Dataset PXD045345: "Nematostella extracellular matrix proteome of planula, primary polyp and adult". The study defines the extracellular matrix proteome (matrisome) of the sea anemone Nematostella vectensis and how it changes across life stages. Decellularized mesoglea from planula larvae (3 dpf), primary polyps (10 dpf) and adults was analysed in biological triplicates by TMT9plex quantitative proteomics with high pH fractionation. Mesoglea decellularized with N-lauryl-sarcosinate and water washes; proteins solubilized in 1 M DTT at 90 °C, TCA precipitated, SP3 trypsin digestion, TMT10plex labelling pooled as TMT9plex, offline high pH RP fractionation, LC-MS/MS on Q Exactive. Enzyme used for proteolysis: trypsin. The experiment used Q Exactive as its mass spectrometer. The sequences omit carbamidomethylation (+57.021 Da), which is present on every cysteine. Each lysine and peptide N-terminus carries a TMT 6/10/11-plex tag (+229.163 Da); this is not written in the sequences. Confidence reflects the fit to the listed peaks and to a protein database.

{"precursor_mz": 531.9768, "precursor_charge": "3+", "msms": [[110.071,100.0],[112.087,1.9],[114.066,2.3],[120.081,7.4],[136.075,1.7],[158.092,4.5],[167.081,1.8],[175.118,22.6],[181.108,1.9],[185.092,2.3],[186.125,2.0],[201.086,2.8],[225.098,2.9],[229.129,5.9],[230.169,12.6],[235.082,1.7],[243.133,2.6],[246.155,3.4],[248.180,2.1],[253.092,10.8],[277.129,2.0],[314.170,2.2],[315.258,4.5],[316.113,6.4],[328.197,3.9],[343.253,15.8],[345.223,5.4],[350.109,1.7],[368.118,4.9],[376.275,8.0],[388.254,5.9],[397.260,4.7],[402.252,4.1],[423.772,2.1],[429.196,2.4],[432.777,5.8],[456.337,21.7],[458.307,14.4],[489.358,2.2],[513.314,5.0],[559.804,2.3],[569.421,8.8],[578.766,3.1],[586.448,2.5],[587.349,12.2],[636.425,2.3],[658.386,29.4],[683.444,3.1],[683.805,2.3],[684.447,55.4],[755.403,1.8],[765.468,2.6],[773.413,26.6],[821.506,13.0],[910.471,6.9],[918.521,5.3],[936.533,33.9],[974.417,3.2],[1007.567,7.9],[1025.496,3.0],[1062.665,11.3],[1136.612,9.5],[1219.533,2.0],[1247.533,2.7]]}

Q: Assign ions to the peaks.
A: 175.12 -> y1; 246.16 -> y2; 345.22 -> y3; 458.31 -> y4; 587.35 -> y5; 658.39 -> y6; 773.41 -> y7; 910.47 -> y8; 1025.50 -> y9; 343.25 -> b1; 456.34 -> b2; 569.42 -> b3; 684.45 -> b4; 821.51 -> b5; 936.53 -> b6; 1007.57 -> b7; 1136.61 -> b8; 158.09 -> y1-NH3; 229.13 -> y2-NH3; 328.20 -> y3-NH3; 755.40 -> y7-H2O; 402.25 -> b5-H2O++; 918.52 -> b6-H2O; 559.80 -> b8-H2O++; 315.26 -> a1; 201.09 -> internal AE; 225.10 -> internal DH-CO; 243.13 -> internal EI; 253.09 -> internal DH; 314.17 -> internal AEI; 316.11 -> internal DAE; 368.12 -> internal DHD; 429.20 -> internal DAEI; 110.07 -> H immonium; 112.09 -> R-NH3 immonium; 230.17 -> whole tag

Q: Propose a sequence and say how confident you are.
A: LLIDHDAEIVAR
Match confidence: 99%
Also possible: n/a

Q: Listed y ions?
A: y1, y2, y3, y4, y5, y6, y7, y8 and y9.

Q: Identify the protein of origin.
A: Uncharacterized protein (NEMVEDRAFT_v1g204995, A7S0Q6), residues 167 to 178.

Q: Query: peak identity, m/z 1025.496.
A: The annotation at m/z 1025.496 is y9, which stands for the last 9 residues (DHDAEIVAR), charge 1+.

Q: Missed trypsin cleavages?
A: None present.